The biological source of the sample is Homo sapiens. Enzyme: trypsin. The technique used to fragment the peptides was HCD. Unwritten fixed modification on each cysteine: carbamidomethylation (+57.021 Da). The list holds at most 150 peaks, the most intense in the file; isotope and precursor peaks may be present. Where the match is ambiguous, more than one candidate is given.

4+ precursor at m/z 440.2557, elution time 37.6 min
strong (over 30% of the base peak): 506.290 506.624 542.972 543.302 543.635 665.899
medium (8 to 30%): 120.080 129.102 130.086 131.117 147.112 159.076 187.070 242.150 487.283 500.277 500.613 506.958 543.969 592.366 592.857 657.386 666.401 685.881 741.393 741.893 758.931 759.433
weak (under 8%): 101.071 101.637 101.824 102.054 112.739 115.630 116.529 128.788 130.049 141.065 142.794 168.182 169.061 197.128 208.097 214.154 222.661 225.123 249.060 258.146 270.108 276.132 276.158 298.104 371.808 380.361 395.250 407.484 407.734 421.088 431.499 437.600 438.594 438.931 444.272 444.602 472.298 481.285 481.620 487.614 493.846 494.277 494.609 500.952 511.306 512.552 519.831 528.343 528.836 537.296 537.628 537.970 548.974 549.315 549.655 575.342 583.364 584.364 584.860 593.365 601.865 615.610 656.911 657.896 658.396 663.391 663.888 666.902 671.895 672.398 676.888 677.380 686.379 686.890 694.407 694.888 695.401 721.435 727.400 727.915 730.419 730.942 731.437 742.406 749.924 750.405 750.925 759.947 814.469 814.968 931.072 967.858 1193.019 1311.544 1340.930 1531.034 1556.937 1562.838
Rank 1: LQGEFQLRLRQLEK
How sure: secure
PTMs: none
Calculated mass: 1756.9948 Da
Mass error: -0.6 ppm
Cleavages seen: 9 of 13
From protein: Cytoplasmic dynein 1 heavy chain 1 (DYNC1H1, Q14204)
Residues: 3734-3747
Measured neutral mass: 1756.994 Da
Stretches of unproven order: L7-L9, R10-L12
Fragment matches: b9(2+) (543.302); y12(3+) (506.290); y12(3+) M+1 (506.624); y10(2+) (665.899); y10(2+) M+1 (666.401); y12(3+) M+2 (506.958); y12(2+) (758.931); internal GE-CO (159.076); y1 (147.112); y12(2+) M+1 (759.433); Imm-F (120.080); y1-H2O (129.102); y9(2+) (592.366); y1-NH3 (130.086); internal GE (187.070); b2 (242.150); y10-NH3(2+) (657.386); y11(3+) (487.283); y4-NH3 (500.277); y10(2+) M+2 (666.902); y8(2+) (528.343); Imm-Q (101.071); Imm-E (102.054); y10(3+) M+1 (444.602); y13(3+) (548.974); y11(3+) M+1 (487.614); y11(2+) (730.419); b2-NH3 (225.123); y10(3+) (444.272); y8-NH3(2+) (519.831); internal GE-H2O (169.061); y12-H2O(2+) (749.924); a2 (214.154); y2 (276.158); y2-H2O (258.146); b13(3+) (537.970); y9-H2O(2+) (583.364); y9(3+) (395.250); internal FQ (276.132)